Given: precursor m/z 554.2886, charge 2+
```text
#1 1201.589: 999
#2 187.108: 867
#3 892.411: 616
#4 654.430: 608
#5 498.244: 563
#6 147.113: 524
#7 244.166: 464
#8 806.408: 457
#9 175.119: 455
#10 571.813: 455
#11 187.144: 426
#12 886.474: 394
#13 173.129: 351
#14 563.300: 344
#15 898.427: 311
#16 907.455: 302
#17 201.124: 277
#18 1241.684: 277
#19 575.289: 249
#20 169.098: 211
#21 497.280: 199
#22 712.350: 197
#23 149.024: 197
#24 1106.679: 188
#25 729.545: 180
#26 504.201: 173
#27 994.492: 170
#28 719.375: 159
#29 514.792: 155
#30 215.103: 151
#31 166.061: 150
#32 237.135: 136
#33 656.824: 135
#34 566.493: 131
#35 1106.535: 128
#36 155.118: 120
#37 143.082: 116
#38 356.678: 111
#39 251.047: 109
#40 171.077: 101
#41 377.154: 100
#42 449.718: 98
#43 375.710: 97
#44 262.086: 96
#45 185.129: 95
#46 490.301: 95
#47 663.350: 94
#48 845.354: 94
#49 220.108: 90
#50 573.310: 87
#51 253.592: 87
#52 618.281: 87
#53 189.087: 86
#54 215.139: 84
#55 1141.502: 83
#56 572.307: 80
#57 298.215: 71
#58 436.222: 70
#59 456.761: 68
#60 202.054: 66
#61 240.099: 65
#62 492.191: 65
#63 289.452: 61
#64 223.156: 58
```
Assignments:
| m/z | ion |
|---|---|
| 147.113 | y1 +K |
| 244.166 | y2 +P |
| 719.375 | y6 |
| 806.408 | y7 +S |
| 907.455 | y8 +T |
| 994.492 | y9 +S |
| 201.124 | b2 +LS |
| 173.129 | a2 |
Proposed peptides:
* LSTSTM(+15.99)NLPK	confident
Modifications: oxidation on M6
Elemental formula: C46H82N12O17S
Calculated mass: 1106.5642 Da
Error: -1.4 ppm
Cleavages seen: 6 of 9
Protein match: MAP7 domain-containing protein 2 (Map7d2, A2AG50)
Measured neutral mass: 1106.563 Da
Residues the ladder does not order: T5-L8

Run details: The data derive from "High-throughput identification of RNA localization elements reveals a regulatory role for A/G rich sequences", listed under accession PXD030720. The specimen is from Mus musculus. Sample conditions: material: RNA pull-down eluate from differentiated neuronal cell lysate; extract: desthiobiotinylated RNA affinity purification. Proteolysis: trypsin. Note that the instrument was Q Exactive HF. Processing: isotope clusters collapsed and converted to charge 1; other peaks left as measured.